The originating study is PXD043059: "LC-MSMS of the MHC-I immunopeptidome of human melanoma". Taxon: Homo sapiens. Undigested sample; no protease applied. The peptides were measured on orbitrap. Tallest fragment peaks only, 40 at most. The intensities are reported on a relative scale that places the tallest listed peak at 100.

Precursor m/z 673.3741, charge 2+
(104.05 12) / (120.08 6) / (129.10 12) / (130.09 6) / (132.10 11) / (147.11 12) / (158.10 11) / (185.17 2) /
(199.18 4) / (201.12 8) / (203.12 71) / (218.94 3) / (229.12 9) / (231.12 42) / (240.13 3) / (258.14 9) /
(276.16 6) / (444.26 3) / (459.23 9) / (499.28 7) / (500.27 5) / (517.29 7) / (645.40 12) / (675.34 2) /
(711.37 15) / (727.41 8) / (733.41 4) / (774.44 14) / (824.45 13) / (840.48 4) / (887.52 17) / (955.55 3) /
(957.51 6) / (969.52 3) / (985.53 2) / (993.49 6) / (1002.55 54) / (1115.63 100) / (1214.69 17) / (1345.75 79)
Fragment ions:
Imm-M: 104.05
y1-H2O: 129.10
y1-NH3: 130.09
y1: 147.11
int. ID-CO: 201.12
a2: 203.12
int. ID: 229.12
b2: 231.12
y2-H2O: 258.14
y2: 276.16
y7 2+: 444.26
b4: 459.23
y4-H2O: 499.28
y4-NH3: 500.27
y4: 517.29
y5: 645.40
y6: 774.44
y7: 887.52
b8: 957.51
y8: 1002.55
y9: 1115.63
y10: 1214.69
p: 1345.75
Candidate: MVIDLEKQIEK
Estimated confidence: 0.99
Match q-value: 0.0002
Taxon: Homo sapiens